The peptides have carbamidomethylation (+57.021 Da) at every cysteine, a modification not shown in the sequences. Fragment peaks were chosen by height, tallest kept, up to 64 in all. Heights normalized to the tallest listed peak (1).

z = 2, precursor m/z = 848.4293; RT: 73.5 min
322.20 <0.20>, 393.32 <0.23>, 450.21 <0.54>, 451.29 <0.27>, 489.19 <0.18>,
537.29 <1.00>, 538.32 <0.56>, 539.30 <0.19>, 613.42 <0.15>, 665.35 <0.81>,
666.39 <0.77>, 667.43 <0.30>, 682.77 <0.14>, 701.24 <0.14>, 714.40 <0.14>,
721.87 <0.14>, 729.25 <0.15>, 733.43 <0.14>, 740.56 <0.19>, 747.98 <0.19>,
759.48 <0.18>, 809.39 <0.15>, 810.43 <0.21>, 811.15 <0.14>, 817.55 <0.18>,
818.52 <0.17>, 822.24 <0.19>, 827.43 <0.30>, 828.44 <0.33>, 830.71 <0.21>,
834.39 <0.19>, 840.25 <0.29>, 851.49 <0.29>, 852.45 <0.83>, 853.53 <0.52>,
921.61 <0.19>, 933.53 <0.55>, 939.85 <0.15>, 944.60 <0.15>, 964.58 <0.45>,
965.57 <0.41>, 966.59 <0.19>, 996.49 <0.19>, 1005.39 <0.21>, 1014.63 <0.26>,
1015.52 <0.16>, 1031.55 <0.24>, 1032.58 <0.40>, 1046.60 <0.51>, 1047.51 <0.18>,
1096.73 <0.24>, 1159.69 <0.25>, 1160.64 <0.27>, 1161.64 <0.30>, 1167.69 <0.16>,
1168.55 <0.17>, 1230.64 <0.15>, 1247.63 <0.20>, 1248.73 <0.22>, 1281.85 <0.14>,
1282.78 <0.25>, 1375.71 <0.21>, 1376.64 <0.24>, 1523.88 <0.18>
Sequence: TTLVDAMLWQSGAFR
Confidence: 0.99
Modified residues: none
Theoretical neutral mass: 1694.8450 Da
Explained intensity: 26%
Source protein: Large ribosomal subunit assembly factor BipA (bipA, U1FAX6)
Position in protein: 21-35
Organism: Cutibacterium granulosum
Precursor neutral mass: 1694.844 Da
Annotated peaks: 322.20 is y2; 393.32 is y3; 450.21 is y4; 537.29 is y5; 665.35 is y6; 851.49 is y7; 964.58 is y8; 1031.55 is b9; 1159.69 is b10; 834.39 is y7-17; 714.40 is b7-18; 827.43 is b8-18

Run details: Taxonomy: Cutibacterium granulosum DSM 20700. Proteins were cut into peptides with trypsin. Acquired on Orbitrap Fusion Lumos with CID. MS2 resolution: low (0.5 m/z tolerance).